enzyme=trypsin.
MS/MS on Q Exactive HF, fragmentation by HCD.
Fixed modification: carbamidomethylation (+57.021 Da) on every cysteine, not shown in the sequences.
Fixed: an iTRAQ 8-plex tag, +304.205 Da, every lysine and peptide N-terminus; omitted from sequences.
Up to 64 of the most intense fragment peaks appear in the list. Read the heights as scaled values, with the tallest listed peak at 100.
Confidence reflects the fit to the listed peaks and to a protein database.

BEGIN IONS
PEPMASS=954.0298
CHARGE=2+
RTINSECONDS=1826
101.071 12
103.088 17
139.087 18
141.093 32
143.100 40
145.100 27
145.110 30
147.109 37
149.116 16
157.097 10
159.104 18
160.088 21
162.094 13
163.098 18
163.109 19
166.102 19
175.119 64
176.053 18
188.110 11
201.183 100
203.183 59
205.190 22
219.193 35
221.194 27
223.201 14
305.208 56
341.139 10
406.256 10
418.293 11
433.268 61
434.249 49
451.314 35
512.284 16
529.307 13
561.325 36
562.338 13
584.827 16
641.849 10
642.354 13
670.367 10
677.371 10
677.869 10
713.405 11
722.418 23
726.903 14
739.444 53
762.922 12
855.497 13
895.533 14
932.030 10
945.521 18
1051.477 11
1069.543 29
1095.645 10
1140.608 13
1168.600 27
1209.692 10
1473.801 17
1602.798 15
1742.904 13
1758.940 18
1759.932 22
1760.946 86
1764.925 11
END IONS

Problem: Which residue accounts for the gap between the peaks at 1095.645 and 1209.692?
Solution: Subtraction gives 114.047, which matches the residue mass of asparagine (N) (114.043).

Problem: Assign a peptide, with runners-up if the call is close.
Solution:
1) ETYNSLGVPIGPTVR (99%)

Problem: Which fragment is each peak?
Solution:
175.119 → y1 +R
529.307 → y5
739.444 → y7 +PI
895.533 → y9 +GV
1095.645 → y11 +SL
1209.692 → y12 +N
1473.801 → y14 +TY
434.249 → b1 +E
1069.543 → b7
1168.600 → b8 +V
512.284 → y5-NH3
722.418 → y7-NH3
677.869 → y13-H2O++
406.256 → a1
670.367 → a3
945.521 → precursor-NH3++

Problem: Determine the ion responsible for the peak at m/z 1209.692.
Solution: m/z 1209.692, ion y12, the last 12 residues (NSLGVPIGPTVR), charge 1+.